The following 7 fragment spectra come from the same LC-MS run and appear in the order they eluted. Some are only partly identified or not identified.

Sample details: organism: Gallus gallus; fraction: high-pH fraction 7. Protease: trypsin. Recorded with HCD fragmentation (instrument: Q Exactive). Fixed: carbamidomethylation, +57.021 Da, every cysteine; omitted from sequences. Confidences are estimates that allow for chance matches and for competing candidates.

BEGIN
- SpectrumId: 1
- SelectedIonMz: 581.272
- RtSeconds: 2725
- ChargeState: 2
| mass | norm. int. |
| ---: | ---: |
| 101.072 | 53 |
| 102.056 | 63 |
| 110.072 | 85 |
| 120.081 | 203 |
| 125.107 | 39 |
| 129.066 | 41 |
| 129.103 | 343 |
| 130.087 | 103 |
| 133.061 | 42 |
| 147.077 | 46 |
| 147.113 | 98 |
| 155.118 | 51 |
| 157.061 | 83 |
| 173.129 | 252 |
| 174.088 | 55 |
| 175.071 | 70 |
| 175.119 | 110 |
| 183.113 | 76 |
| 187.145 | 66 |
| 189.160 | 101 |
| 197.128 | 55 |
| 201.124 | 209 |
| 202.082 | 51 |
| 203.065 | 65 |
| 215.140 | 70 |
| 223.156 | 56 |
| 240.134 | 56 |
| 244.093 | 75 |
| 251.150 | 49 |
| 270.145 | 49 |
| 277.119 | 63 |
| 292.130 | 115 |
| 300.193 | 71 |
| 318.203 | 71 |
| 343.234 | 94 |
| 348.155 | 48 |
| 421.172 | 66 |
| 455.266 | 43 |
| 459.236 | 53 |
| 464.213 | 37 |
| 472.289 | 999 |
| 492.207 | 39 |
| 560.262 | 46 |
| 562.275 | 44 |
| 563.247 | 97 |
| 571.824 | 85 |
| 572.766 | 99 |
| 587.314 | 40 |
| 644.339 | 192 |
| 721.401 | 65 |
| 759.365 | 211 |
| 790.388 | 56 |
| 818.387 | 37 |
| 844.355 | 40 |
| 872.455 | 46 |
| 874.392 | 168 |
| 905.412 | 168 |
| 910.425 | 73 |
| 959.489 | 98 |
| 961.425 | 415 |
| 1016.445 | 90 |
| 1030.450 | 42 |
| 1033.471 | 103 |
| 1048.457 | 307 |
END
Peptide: LSSDDGDPSIR
Estimated confidence: very strong, 99%
Taxon: Gallus gallus
Order taken from the database: P8-I10
Annotated peaks:
* 472.289 = y4
* 961.425 = y9
* 1048.457 = y10
* 173.129 = a2
* 759.365 = y7
* 201.124 = b2
* 644.339 = y6
* 874.392 = y8
* 175.119 = y1
* 572.766 = p-NH3++
* 157.061 = internal-SS-H2O
* 183.113 = b2-H2O
* 175.071 = internal-SS
* 203.065 = internal-SD
* 270.145 = b3-H2O
* 147.077 = internal-SS-CO
* 455.266 = y4-NH3
* 1030.450 = y10-H2O
* 587.314 = y5

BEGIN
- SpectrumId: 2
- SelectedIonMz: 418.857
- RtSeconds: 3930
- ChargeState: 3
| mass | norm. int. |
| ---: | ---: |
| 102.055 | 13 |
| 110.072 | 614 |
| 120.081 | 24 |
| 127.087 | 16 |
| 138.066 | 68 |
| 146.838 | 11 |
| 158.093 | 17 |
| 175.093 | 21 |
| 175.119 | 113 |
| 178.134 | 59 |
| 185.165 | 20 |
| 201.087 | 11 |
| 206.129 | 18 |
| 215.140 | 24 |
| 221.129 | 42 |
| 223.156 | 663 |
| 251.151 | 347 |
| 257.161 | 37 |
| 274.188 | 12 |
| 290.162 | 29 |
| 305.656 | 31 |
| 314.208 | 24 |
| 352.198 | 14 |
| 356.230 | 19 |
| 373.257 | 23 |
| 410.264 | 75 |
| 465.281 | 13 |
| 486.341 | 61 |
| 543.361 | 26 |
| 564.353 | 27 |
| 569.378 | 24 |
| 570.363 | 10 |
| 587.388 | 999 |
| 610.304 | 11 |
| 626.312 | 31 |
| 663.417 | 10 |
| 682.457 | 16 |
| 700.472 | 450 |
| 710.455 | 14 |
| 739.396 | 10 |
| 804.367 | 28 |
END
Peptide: TFAMAEEYHR
Estimated confidence: weak, 60%
Annotated peaks:
* 110.072 = imm(H)
* 175.119 = y1
* 221.129 = a2
* 804.367 = y6
* 120.081 = imm(F)
* 158.093 = y1-NH3
* 102.055 = imm(E)
Probably co-isolated: HITLVVR (2+), giving b2 251.151, y2 274.188, b3 352.198, y3 373.257, b4 465.281, y4 486.341, b5 564.353, y5 587.388, b6 663.417, y6 700.472

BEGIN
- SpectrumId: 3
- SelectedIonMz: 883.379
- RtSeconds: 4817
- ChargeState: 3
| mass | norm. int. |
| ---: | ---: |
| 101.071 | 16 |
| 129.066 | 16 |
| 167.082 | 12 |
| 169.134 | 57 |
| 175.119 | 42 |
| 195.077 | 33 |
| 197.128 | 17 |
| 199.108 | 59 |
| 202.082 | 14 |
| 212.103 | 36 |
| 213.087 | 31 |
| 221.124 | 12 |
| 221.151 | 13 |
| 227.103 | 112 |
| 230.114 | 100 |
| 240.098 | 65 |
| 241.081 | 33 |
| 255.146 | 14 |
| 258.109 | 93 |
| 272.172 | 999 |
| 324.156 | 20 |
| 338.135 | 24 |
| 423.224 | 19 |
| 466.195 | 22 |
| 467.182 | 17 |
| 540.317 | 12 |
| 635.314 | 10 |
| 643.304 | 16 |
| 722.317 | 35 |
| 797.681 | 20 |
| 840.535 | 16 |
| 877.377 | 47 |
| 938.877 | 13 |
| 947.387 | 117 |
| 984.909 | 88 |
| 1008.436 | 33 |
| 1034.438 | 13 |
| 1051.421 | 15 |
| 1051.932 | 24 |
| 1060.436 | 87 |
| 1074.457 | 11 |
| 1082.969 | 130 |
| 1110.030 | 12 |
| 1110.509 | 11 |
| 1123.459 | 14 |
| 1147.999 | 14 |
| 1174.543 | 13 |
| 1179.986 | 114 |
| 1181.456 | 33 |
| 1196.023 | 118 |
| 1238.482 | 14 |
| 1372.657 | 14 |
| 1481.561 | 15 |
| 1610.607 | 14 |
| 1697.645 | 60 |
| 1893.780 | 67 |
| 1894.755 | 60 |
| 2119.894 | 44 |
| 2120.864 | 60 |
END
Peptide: QEPEPVSENEDDSYDEEIRDPR
Estimated confidence: strong, 90%
Taxon: Gallus gallus
Order taken from the database: Q1-E2, P3-E4, S7-D20
Annotated peaks:
* 272.172 = y2
* 1082.969 = y18++
* 1196.023 = y20++
* 1179.986 = b20-H2O++
* 227.103 = internal-EP
* 230.114 = a2
* 258.109 = b2
* 984.909 = y16++
* 240.098 = b2-H2O
* 199.108 = internal-EP-CO
* 169.134 = internal-PV-CO
* 877.377 = p-H2O+++
* 175.119 = y1
* 241.081 = b2-NH3
* 213.087 = internal-DP
* 338.135 = b3-NH3
* 466.195 = b4-H2O
* 324.156 = internal-PEP
* 797.681 = y20+++
* 423.224 = internal-PEPV
* 467.182 = b4-NH3
* 197.128 = internal-PV
* 101.071 = a1
* 255.146 = y2-NH3
* 1034.438 = y17++
* 1174.543 = y9-H2O
* 1074.457 = y18-NH3++

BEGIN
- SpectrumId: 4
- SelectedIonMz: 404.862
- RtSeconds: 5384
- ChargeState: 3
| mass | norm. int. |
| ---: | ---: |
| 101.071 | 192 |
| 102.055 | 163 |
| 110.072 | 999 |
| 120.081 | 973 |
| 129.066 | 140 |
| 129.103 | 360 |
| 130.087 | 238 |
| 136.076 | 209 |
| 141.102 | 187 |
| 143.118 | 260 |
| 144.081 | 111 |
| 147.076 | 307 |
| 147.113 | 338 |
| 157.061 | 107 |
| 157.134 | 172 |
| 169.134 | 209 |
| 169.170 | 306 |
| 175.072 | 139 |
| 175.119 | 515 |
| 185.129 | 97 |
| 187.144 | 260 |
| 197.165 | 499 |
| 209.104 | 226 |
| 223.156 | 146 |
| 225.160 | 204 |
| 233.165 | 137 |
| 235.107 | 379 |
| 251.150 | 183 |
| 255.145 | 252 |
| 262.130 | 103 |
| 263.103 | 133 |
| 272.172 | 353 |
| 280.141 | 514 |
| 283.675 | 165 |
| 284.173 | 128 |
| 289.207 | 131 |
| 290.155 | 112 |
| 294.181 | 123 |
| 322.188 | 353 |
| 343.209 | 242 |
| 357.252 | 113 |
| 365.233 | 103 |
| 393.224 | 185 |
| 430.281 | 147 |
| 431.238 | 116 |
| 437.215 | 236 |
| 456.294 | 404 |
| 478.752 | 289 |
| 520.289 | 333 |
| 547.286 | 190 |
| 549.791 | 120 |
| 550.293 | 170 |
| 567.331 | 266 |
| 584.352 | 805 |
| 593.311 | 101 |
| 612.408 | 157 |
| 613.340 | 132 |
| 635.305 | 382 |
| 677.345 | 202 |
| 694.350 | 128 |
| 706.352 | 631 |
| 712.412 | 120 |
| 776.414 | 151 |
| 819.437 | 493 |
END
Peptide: SSDFVM(+15.99)VHFK
Estimated confidence: very strong, 99%
Taxon: Gallus gallus
Order taken from the database: D3-F4, M6-V7
Annotated peaks:
* 110.072 = imm(H)
* 120.081 = imm(F)
* 129.103 = y1-H2O
* 147.113 = y1
* 147.076 = a2
* 130.087 = y1-NH3
* 677.345 = y5
* 776.414 = y6
* 175.072 = b2
* 294.181 = y2
* 712.412 = y6-CH4SO
* 431.238 = y3
* 157.061 = b2-H2O
Probably co-isolated: IAAHLADFTPR (3+), giving y1 175.119, b2 185.129, y2 272.172, b4 393.224, y4 520.289, y6 706.352, y7 819.437

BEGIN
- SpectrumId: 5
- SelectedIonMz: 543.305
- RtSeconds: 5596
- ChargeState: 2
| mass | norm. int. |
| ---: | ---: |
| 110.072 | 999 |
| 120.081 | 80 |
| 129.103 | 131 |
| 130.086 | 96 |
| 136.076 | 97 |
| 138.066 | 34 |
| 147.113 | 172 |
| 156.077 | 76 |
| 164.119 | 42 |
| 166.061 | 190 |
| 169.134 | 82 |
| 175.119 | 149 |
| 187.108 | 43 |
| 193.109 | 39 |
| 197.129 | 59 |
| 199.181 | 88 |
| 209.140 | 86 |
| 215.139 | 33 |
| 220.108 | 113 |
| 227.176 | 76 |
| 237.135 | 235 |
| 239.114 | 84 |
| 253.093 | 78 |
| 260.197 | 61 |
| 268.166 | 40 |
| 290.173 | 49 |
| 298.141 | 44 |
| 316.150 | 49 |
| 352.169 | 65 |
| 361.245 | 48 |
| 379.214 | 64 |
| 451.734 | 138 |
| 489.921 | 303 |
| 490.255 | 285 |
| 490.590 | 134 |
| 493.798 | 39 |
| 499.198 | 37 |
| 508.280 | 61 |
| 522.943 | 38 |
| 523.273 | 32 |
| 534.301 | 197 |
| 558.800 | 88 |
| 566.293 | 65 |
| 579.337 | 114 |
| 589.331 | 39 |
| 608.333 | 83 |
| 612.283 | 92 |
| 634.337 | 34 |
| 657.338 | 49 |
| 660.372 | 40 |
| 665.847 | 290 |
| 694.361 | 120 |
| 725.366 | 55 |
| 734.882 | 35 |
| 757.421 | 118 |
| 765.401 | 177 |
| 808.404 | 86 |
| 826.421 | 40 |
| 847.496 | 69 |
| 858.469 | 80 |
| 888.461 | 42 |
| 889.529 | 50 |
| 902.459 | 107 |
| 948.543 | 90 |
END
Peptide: HTEMILTLK
Estimated confidence: very strong, 99%
Taxon: Gallus gallus
Order taken from the database: E3-M4
Annotated peaks:
* 110.072 = imm(H)
* 534.301 = p-H2O++
* 147.113 = y1
* 129.103 = y1-H2O
* 130.086 = y1-NH3
* 612.283 = b5
* 948.543 = y8
* 808.404 = b7-H2O
* 239.114 = b2
* 847.496 = y7
* 260.197 = y2
* 725.366 = b6
* 361.245 = y3
* 826.421 = b7
* 499.198 = b4

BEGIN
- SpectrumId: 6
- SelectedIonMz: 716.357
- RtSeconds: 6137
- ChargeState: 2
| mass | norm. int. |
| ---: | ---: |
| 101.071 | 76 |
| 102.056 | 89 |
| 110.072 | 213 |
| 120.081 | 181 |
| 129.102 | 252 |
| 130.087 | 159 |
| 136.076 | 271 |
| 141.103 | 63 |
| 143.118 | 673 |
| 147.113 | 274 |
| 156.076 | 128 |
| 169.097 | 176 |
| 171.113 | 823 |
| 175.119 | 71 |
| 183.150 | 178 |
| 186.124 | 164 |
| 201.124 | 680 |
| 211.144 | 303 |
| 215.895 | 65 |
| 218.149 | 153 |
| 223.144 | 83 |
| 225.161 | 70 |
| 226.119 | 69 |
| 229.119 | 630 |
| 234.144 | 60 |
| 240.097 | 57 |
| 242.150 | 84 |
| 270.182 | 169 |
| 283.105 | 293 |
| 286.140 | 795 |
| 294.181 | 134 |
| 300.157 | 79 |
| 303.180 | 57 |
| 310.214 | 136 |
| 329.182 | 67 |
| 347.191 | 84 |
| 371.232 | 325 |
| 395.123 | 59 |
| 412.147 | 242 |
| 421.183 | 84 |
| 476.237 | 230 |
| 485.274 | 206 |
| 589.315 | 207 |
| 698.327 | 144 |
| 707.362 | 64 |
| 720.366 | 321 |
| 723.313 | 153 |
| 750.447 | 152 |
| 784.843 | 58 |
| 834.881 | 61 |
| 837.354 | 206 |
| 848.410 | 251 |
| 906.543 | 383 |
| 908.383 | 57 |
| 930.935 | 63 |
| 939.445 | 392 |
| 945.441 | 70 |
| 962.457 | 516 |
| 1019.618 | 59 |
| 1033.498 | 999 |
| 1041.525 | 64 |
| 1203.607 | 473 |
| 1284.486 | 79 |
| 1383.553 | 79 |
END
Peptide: VEGIANQMIEEAK
Estimated confidence: strong, 90%
Order taken from the database: V1-E2
Annotated peaks:
* 1033.498 = y9
* 171.113 = internal-GI
* 286.140 = b3
* 201.124 = a2
* 143.118 = internal-GI-CO
* 229.119 = b2
* 962.457 = y8
* 1203.607 = y11
* 939.445 = b9-NH3
* 720.366 = y6
* 147.113 = y1
* 129.102 = y1-H2O
* 848.410 = y7
* 476.237 = y4
* 589.315 = y5
* 130.087 = y1-NH3
* 218.149 = y2
* 102.056 = imm(E)
* 242.150 = internal-GIA
* 347.191 = y3
* 300.157 = internal-EGI
* 101.071 = imm(Q)
* 945.441 = y8-NH3
* 329.182 = y3-H2O
* 707.362 = p-H2O++

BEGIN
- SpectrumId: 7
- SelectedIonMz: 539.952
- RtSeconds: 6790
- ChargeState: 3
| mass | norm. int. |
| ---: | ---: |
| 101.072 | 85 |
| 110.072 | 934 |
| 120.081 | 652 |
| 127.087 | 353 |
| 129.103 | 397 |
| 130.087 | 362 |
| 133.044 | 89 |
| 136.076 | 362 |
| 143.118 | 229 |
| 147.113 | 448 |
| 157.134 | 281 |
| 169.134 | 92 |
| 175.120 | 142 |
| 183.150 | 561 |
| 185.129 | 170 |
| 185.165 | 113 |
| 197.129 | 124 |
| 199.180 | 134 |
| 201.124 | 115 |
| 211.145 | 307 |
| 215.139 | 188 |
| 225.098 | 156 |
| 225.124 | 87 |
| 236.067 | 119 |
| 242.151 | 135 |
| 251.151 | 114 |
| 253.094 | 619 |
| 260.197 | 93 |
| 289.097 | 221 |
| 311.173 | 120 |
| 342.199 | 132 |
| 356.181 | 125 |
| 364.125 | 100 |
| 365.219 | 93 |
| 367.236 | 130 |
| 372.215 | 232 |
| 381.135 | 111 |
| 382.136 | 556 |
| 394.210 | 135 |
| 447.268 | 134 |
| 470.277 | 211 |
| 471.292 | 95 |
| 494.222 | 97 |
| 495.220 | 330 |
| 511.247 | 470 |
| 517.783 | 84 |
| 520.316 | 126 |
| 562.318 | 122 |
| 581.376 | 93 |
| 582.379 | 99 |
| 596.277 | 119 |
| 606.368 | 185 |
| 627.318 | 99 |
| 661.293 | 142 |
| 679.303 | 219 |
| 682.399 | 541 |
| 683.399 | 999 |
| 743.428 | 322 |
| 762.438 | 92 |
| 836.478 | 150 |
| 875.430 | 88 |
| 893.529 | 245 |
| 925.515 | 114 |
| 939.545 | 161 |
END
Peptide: DHELPSPVHLQFAK
Estimated confidence: very strong, 99%
Taxon: Gallus gallus
Order taken from the database: D1-H2, P5-S6, P7-V8, L10-Q11, F12-A13
Annotated peaks:
* 110.072 = imm(H)
* 120.081 = imm(F)
* 253.094 = b2
* 183.150 = internal-LP-CO
* 382.136 = b3
* 147.113 = y1
* 129.103 = y1-H2O
* 130.087 = y1-NH3
* 495.220 = b4
* 743.428 = y6
* 211.145 = internal-LP
* 372.215 = y6++
* 679.303 = b6
* 470.277 = y8++
* 606.368 = y5
* 939.545 = y8
* 225.098 = a2
* 661.293 = b6-H2O
* 242.151 = internal-LQ
* 197.129 = internal-PV
* 562.318 = y10++
* 201.124 = y2-NH3
* 251.151 = internal-HL
* 364.125 = b3-H2O
* 627.318 = b11++
* 365.219 = y3
* 169.134 = internal-PV-CO
* 875.430 = b8
* 101.072 = imm(Q)